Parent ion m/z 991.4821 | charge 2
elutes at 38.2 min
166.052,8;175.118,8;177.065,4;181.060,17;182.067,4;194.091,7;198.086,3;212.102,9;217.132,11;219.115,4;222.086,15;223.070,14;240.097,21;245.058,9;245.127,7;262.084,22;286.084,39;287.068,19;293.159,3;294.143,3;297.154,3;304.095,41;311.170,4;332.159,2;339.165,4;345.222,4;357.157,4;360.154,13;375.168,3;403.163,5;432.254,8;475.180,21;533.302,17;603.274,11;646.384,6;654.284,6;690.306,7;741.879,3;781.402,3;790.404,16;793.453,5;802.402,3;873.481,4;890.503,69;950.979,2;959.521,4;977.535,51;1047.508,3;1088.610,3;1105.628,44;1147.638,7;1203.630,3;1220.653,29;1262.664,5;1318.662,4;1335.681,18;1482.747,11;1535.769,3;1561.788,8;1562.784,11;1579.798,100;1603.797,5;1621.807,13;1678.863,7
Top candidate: none found
Measured neutral mass: 1980.950 Da

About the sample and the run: The sample comes from Flavobacterium johnsoniae UW101. Sample details: strain: UW101; material: soluble fraction; extract: SDS-PAGE gel bands, trypsin digest. The protease used was trypsin. The peptides were measured on Orbitrap Fusion Lumos.